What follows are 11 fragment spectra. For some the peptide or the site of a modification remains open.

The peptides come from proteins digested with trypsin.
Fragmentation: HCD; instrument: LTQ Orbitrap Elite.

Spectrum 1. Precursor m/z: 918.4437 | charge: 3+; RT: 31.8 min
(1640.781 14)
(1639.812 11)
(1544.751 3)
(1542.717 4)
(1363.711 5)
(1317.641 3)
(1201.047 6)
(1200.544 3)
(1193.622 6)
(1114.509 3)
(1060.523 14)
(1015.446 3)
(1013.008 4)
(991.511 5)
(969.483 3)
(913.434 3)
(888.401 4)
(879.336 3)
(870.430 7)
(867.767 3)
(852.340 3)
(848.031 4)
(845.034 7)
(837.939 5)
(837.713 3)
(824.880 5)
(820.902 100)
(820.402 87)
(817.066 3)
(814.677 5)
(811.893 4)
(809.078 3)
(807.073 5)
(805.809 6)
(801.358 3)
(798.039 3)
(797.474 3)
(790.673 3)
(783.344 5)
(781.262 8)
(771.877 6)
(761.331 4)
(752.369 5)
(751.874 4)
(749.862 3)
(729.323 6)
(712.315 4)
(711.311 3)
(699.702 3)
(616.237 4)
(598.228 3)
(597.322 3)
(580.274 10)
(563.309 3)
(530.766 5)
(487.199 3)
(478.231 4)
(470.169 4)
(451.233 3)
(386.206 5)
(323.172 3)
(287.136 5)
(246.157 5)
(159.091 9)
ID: EDWGQLSGAAVPPQGAEPQSNAGPRPH
Est. probability: 0.90
Peptide ends: one end was not made by the enzyme
Assigned peaks:
| m/z | ion |
|---|---|
| 563.309 | y_5 |
| 1060.523 | y_10 |
| 530.766 | y_10(2+) |
| 1317.641 | y_13 |
| 1542.717 | y_15 |
| 771.877 | y_15(2+) |
| 1639.812 | y_16 |
| 820.402 | y_16(2+) |
| 969.483 | y_20(2+) |
| 1013.008 | y_21(2+) |
| 616.237 | b_5 |
| 729.323 | b_6 |
| 1015.446 | b_10 |
| 1114.509 | b_11 |
| 811.893 | y_16-NH3(2+) |
| 470.169 | b_4-H2O |
| 598.228 | b_5-H2O |
| 711.311 | b_6-H2O |
| 287.136 | SGAA internal |
| 323.172 | PPQ internal |
| 386.206 | GQLS internal |
| 451.233 | PPQGA internal |
| 580.274 | PPQGAE internal |
| 159.091 | immonium W |
| 820.902 | y_16(2+)+i |

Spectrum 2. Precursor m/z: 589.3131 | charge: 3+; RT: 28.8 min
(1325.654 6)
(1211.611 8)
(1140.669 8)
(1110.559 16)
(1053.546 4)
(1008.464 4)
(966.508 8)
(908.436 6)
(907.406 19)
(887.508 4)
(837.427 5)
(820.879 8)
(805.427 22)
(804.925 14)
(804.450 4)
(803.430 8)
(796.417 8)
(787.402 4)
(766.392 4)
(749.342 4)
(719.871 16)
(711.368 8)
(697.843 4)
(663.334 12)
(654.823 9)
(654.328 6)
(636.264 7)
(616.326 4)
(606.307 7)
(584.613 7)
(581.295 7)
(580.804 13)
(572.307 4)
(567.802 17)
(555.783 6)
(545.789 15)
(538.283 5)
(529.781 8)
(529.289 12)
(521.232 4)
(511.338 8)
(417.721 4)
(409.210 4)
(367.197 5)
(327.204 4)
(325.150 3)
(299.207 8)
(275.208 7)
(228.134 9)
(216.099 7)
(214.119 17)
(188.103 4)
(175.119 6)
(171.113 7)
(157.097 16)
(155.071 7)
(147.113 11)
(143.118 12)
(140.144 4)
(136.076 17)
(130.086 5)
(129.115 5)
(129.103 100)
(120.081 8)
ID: no peptide assigned

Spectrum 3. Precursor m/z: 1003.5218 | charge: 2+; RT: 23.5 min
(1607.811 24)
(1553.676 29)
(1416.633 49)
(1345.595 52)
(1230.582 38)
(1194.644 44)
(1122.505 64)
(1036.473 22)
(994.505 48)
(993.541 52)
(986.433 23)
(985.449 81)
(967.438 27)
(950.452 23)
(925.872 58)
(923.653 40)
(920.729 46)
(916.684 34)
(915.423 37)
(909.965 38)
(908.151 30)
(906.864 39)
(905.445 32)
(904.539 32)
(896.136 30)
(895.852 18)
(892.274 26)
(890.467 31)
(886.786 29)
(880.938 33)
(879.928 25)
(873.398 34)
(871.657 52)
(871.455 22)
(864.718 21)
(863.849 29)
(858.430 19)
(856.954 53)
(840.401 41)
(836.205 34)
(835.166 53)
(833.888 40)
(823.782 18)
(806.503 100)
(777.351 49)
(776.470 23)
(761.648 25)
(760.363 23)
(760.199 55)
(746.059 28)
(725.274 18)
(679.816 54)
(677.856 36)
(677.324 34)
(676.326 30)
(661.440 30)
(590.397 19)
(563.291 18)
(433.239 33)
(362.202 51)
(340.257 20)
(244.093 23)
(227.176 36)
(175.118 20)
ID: ILILHADHEQ[+0.9840]NASTSTVR
Est. probability: 0.65
Competing matches: ILILHADHEQN[+0.9840]ASTSTVR (0.15)
Assigned peaks, assuming the first:
| m/z | ion |
|---|---|
| 175.118 | y_1 |
| 1230.582 | y_11 |
| 1345.595 | y_12 |
| 1416.633 | y_13 |
| 1553.676 | y_14 |
| 777.351 | y_14(2+) |
| 833.888 | y_15(2+) |
| 227.176 | b_2 |
| 340.257 | b_3 |
| 590.397 | b_5 |
| 661.440 | b_6 |
| 776.470 | b_7 |
| 858.430 | b_16-NH3(2+) |
| 994.505 | prec-H2O(2+) |

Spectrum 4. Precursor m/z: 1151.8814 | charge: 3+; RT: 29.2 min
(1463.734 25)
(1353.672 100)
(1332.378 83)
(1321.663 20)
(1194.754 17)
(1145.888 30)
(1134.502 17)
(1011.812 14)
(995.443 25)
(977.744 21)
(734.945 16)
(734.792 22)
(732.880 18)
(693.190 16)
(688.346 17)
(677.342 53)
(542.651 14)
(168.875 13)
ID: IYRPEIYNANSAAGQC[+57.0215]YQPSLNNQDHSLTK with an M+1 precursor
Est. probability: 0.55
Assigned peaks:
| m/z | ion |
|---|---|
| 1353.672 | y_12 |
| 677.342 | y_12(2+) |
| 995.443 | y_17(2+) |
| 1321.663 | b_11 |
| 1463.734 | b_13 |
| 688.346 | b_12-NH3(2+) |
| 1145.888 | prec-NH3(3+) |

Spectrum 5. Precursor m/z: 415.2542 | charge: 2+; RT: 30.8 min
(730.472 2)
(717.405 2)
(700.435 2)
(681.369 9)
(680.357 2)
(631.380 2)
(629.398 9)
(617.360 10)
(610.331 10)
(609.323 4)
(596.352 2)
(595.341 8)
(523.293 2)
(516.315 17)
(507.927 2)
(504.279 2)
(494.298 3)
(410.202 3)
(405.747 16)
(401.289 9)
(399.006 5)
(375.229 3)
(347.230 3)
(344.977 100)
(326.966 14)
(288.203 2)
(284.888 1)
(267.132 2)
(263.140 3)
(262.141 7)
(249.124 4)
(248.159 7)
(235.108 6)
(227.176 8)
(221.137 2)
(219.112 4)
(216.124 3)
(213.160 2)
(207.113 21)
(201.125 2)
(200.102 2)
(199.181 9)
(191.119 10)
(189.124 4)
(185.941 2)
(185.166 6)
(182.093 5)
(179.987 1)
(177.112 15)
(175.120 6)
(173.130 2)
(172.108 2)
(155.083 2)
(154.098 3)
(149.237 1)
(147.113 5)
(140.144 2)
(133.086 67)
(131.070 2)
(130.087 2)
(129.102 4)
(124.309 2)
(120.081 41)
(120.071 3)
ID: QAIDLIR with an M+1 precursor
Est. probability: 0.90
Assigned peaks:
| m/z | ion |
|---|---|
| 175.120 | y_1 |
| 288.203 | y_2 |
| 401.289 | y_3 |
| 516.315 | y_4 |
| 629.398 | y_5 |
| 700.435 | y_6 |
| 200.102 | b_2 |
| 182.093 | b_2-H2O |
| 410.202 | b_4-H2O |
| 523.293 | b_5-H2O |
| 172.108 | a_2 |
| 405.747 | prec-H2O(2+) |

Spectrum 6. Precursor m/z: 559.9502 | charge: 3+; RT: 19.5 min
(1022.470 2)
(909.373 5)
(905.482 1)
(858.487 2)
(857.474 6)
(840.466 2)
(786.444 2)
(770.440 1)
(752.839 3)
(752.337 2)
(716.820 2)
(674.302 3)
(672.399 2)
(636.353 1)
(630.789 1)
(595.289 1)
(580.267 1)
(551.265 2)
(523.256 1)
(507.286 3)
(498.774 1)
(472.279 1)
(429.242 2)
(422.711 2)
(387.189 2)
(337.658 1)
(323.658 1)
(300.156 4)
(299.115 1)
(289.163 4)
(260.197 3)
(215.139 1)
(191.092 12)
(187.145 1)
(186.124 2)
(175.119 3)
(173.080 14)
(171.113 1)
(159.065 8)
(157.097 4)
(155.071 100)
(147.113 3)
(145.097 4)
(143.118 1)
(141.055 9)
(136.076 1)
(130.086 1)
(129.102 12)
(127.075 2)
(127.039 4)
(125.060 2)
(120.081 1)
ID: GVH[+57.0215]EGHVAAEVIAGM[+15.9949]K
Est. probability: 0.15
Competing matches: GVHEGH[+57.0215]VAAEVIAGM[+15.9949]K (0.15)
Assigned peaks, assuming the first:
| m/z | ion |
|---|---|
| 147.113 | y_1 |
| 905.482 | y_9 |
| 157.097 | b_2 |
| 674.302 | b_6 |
| 337.658 | b_6(2+) |
| 387.189 | b_7(2+) |
| 422.711 | b_8(2+) |
| 130.086 | y_1-NH3 |
| 770.440 | y_8-CH4SO |
| 129.102 | a_2 |

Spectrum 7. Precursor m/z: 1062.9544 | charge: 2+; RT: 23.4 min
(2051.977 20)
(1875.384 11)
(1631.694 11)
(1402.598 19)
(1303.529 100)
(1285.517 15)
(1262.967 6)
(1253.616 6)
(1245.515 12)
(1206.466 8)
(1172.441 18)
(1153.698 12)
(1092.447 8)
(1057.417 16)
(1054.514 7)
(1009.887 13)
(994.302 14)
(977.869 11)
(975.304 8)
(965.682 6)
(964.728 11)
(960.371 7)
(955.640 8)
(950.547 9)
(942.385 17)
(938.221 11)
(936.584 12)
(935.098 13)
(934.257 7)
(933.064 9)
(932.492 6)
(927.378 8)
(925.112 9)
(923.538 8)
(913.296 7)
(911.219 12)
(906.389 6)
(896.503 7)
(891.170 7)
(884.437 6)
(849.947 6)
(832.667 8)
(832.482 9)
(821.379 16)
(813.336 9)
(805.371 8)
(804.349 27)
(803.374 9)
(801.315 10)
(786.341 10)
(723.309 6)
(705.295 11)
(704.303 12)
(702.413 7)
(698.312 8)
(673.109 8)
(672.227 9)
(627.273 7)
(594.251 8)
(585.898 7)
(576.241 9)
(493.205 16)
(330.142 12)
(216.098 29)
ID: NTNYTQVPNKDGDADEDDL with an M+1 precursor
Est. probability: 0.90
Assigned peaks:
| m/z | ion |
|---|---|
| 1206.466 | y_11 |
| 1303.529 | y_12 |
| 1402.598 | y_13 |
| 1631.694 | y_15 |
| 216.098 | b_2 |
| 330.142 | b_3 |
| 493.205 | b_4 |
| 594.251 | b_5 |
| 821.379 | b_7 |
| 1285.517 | y_12-H2O |
| 576.241 | b_5-H2O |
| 704.303 | b_6-H2O |
| 803.374 | b_7-H2O |
| 804.349 | b_7-NH3 |
| 627.273 | PNKDGD internal |

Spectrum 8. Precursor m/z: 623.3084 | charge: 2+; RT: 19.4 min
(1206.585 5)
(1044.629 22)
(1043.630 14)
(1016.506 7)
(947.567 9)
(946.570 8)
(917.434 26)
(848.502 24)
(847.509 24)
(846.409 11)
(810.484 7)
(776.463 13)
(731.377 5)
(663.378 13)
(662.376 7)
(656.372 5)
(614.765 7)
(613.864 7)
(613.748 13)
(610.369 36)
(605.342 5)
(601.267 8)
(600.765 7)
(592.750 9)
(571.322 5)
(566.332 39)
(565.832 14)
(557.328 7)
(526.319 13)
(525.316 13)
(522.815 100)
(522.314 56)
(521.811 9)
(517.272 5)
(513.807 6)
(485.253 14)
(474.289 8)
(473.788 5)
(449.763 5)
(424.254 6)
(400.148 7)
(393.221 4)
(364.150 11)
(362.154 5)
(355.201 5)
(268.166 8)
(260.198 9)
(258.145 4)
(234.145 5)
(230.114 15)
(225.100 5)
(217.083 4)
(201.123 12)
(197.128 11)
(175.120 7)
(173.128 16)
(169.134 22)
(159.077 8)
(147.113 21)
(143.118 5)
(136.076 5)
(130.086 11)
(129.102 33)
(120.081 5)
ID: TGAVADDVAAQ[+0.9840]AR
Est. probability: 0.85
Assigned peaks:
| m/z | ion |
|---|---|
| 175.120 | y_1 |
| 517.272 | y_5 |
| 731.377 | y_7 |
| 846.409 | y_8 |
| 917.434 | y_9 |
| 1016.506 | y_10 |
| 159.077 | b_2 |
| 230.114 | b_3 |

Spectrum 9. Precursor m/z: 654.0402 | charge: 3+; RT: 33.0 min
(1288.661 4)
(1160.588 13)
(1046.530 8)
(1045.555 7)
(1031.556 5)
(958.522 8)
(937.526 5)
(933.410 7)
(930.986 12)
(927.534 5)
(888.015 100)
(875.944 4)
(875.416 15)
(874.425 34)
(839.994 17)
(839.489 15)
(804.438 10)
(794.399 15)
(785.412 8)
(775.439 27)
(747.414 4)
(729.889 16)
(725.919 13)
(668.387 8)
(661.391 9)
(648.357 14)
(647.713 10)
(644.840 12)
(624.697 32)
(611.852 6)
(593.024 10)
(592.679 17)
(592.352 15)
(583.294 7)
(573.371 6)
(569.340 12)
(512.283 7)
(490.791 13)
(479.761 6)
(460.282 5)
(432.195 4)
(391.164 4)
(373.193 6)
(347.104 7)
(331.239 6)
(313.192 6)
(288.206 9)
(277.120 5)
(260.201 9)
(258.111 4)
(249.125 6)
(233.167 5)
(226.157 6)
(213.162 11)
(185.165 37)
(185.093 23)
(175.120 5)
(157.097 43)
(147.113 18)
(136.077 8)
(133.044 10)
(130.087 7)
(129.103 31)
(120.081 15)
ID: SPPKVEVLEGRVPGPELR with an M+1 precursor
Est. probability: 0.99
Assigned peaks:
| m/z | ion |
|---|---|
| 175.120 | y_1 |
| 288.206 | y_2 |
| 668.387 | y_6 |
| 490.791 | y_9(2+) |
| 611.852 | y_11(2+) |
| 661.391 | y_12(2+) |
| 725.919 | y_13(2+) |
| 775.439 | y_14(2+) |
| 839.489 | y_15(2+) |
| 888.015 | y_16(2+) |
| 592.352 | y_16(3+) |
| 624.697 | y_17(3+) |
| 185.093 | b_2 |
| 927.534 | y_17-H2O(2+) |
| 157.097 | a_2 |
| 647.713 | prec-H2O(3+) |
| 839.994 | y_15(2+)+i |

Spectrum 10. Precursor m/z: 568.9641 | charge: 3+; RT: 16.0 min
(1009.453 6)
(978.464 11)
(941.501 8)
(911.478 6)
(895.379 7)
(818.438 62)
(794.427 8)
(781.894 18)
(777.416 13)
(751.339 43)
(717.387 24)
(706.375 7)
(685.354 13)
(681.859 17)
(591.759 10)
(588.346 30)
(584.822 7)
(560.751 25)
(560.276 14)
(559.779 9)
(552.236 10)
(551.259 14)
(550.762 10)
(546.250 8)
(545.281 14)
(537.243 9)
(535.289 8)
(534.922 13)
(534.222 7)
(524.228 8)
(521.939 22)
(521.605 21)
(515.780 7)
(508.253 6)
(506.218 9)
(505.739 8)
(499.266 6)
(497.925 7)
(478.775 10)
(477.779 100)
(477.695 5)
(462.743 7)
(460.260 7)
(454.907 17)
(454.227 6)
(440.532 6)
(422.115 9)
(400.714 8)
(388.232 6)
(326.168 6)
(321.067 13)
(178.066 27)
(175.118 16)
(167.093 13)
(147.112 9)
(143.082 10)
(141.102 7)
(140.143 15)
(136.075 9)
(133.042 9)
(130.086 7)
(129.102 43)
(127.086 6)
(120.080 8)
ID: AAAEH[+57.0215]VDLRPASSAPR
Est. probability: 0.40
Assigned peaks:
| m/z | ion |
|---|---|
| 175.118 | y_1 |
| 685.354 | y_7 |
| 477.779 | y_9(2+) |
| 535.289 | y_10(2+) |
| 584.822 | y_11(2+) |
| 681.859 | y_12(2+) |
| 497.925 | y_13(3+) |
| 781.894 | y_14(2+) |
| 521.605 | y_14(3+) |
| 545.281 | y_15(3+) |
| 143.082 | b_2 |
| 537.243 | b_5 |
| 751.339 | b_7 |
| 499.266 | y_5-H2O |
| 521.939 | y_14(3+)+i |

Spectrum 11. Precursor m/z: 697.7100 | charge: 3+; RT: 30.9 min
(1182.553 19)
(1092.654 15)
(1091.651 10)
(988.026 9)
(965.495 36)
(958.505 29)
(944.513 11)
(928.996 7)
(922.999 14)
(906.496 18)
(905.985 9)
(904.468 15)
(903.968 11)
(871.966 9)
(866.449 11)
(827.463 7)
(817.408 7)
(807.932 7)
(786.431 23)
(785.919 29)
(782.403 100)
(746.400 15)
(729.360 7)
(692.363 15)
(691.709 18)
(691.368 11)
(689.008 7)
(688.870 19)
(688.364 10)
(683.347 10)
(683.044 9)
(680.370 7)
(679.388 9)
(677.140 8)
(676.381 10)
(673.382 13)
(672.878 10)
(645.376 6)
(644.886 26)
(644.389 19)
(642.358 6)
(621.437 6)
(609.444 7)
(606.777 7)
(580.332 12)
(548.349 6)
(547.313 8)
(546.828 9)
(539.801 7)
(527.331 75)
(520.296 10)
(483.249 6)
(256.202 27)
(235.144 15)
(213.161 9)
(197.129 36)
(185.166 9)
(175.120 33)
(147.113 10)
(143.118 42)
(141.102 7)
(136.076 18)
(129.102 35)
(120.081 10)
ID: VYTRPEAFSQIRDPALAR with an M+1 precursor
Est. probability: 0.90
Assigned peaks:
| m/z | ion |
|---|---|
| 175.120 | y_1 |
| 527.331 | y_5 |
| 642.358 | y_6 |
| 672.878 | y_12(2+) |
| 785.919 | y_14(2+) |
| 520.296 | b_4 |
| 817.408 | b_7 |
| 782.403 | b_13(2+) |
| 866.449 | b_15(2+) |
| 922.999 | b_16(2+) |
| 958.505 | b_17(2+) |
| 905.985 | y_16-NH3(2+) |
| 729.360 | b_6-NH3 |
| 235.144 | a_2 |
| 691.368 | prec-H2O(3+) |
| 691.709 | prec-NH3(3+) |
| 120.081 | immonium F |
| 136.076 | immonium Y |
| 673.382 | y_12(2+)+i |